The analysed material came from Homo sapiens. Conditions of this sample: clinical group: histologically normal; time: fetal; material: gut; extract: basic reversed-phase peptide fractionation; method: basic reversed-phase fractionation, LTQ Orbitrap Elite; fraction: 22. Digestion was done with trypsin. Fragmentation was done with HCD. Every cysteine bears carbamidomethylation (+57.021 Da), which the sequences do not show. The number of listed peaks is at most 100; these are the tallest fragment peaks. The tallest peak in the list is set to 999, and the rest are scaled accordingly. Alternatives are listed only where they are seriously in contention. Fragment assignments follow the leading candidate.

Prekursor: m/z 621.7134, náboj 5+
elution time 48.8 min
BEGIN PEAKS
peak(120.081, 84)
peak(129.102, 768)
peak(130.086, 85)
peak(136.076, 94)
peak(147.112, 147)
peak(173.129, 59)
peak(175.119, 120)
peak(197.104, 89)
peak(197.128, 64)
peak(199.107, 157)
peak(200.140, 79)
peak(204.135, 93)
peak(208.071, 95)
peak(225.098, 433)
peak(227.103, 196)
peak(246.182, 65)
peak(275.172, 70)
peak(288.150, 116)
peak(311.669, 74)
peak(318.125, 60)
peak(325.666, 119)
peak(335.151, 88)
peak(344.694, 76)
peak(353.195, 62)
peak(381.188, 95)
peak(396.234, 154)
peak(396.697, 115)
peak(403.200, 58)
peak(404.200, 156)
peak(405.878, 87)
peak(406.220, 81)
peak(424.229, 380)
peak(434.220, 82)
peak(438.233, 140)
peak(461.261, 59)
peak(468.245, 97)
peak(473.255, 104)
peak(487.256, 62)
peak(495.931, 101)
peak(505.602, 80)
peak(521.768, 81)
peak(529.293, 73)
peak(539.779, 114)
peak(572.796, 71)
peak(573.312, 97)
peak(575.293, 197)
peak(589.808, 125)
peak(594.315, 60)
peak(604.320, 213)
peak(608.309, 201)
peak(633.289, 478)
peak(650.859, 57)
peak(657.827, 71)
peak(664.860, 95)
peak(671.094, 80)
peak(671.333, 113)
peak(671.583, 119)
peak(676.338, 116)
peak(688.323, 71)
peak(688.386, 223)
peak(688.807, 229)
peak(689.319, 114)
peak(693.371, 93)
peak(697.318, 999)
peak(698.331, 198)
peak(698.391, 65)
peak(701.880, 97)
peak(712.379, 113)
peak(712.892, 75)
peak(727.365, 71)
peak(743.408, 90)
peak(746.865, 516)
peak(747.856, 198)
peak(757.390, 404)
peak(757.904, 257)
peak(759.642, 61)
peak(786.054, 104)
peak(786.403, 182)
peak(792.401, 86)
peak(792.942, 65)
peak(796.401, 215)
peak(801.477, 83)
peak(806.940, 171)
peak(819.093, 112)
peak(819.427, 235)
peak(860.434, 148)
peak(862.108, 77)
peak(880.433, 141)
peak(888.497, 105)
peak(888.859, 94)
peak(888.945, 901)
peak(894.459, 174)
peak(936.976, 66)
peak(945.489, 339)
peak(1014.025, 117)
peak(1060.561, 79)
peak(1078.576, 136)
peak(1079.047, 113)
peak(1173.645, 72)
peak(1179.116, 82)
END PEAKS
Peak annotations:
175.119	y(1)+
335.151	y(2)+
434.220	y(3)+
604.320	y(5)+
633.289	y(10)++
697.318	y(11)++
746.865	y(12)++
796.401	y(13)++
860.434	y(14)++
888.945	y(15)++
676.338	y(17)+++
786.054	y(20)+++
819.093	y(21)+++
862.108	y(22)+++
894.459	y(23)+++
200.140	b(2)+
424.229	b(4)+
325.666	b(6)++
539.779	b(10)++
608.309	b(11)++
405.878	b(11)+++
664.860	b(12)++
693.371	b(13)++
757.390	b(14)++
806.940	b(15)++
318.125	y(2)-NH3+
529.293	y(4)-H2O+
688.323	y(11)-H2O++
688.807	y(11)-NH3++
406.220	b(4)-H2O+
1060.561	b(10)-H2O+
396.234	a(4)+
197.104	int. SH-CO
199.107	int. PE-CO
225.098	int. SH
227.103	int. PE
353.195	int. KSH
819.427	y(21)+++ M+1
Suggested sequence: AKSHPEVSIEHLGQVVQCSREEGLVCR
Confidence in the match: secure, 99%
Chemical formula: C129H214N42O43S2
Calculated mass: 3103.5291 Da
Precursor mass error: +0.5 ppm
Intensity explained: 52%
Backbone bonds with an ion: 17 of 26
From protein: Mucin-5AC (MUC5AC, P98088)
Neutral mass: 3103.531 Da
Order taken from the database: A1-K2, S3-H4, S8-E10, C18-E22, G23-L24